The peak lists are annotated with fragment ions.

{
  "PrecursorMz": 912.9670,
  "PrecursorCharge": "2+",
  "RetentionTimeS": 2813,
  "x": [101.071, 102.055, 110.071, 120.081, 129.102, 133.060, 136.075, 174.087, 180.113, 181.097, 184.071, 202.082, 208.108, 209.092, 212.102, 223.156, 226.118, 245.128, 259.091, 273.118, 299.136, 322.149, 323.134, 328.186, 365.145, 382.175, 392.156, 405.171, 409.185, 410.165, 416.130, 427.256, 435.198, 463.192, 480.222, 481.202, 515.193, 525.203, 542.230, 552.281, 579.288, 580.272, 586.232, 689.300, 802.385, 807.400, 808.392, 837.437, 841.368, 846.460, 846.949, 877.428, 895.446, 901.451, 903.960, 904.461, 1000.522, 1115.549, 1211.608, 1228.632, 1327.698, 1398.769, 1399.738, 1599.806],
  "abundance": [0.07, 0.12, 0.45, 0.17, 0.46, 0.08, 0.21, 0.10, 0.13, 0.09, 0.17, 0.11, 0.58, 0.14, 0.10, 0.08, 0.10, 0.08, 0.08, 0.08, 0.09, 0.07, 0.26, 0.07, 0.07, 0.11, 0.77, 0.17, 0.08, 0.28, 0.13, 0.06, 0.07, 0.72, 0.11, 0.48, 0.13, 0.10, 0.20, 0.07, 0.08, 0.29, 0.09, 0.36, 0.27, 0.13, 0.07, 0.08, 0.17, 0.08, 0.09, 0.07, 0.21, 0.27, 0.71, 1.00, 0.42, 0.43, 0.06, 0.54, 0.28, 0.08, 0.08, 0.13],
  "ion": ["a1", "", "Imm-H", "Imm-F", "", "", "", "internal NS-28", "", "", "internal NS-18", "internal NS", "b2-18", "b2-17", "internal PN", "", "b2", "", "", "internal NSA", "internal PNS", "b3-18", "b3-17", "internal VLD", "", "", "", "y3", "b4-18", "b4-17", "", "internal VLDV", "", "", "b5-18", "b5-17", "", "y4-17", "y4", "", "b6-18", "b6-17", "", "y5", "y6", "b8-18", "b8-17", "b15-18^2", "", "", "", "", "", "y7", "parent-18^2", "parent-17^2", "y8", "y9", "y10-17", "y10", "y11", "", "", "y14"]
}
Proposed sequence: QPNSAVLDVVIFHRDD
Est. probability: 0.99
Lower-ranked matches: n/a
Molecular formula: C80H125N23O26 | Precursor error: +1.6 ppm | Share of listed intensity explained: 68% | From protein: Allergen Cr-PI (LOC103514781, A0A1S4EI64) | Position in protein: 997-1012 | Observed mass: 1823.919 Da | Order not fixed by the main ion series: Q1-P2, N3-A5, R14-D16

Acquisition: Sample from Diaphorina citri. Protease: none. For these measurements the instrument was Orbitrap Fusion Lumos.